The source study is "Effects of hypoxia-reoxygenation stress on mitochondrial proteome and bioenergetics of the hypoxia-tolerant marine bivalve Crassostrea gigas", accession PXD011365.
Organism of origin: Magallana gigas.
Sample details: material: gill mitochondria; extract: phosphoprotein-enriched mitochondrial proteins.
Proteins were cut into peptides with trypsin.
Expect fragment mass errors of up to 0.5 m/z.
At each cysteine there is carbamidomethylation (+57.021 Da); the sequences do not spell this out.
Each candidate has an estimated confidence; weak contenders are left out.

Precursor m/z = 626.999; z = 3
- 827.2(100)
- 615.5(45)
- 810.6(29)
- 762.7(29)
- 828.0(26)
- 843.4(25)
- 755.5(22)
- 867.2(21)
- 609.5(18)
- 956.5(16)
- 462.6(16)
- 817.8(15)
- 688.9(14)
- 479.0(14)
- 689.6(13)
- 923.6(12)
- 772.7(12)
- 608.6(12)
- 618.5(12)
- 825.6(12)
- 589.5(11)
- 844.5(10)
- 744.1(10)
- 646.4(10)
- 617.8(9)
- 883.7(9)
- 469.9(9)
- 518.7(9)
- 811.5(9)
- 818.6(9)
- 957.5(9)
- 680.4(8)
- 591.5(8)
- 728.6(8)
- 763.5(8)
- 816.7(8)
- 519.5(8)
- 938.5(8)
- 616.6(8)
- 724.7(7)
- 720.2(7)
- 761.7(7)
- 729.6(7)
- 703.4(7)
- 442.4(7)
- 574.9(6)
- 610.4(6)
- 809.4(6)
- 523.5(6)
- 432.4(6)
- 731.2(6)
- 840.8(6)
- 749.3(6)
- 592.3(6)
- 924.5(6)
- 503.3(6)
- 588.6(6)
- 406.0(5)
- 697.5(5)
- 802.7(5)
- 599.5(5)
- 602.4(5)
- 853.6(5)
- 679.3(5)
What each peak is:
728.6: y6
843.4: y7
956.5: y8
479.0: y8^2
697.5: b6
923.6: b8
462.6: b8^2
518.7: b9^2
867.2: b15^2
679.3: b6-H2O
680.4: b6-NH3
810.6: b14^2 or b7
844.5: y7 13C
924.5: b8 13C
957.5: y8 13C
Matches:
1. DLKPENLLLDTM[Oxidation]GYLK | firm, 99%
Modifications: oxidation on M12
Elemental formula: C84H139N19O27S
Explained intensity: 25%
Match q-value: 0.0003
Organism: Magallana gigas
Observed mass: 1877.975 Da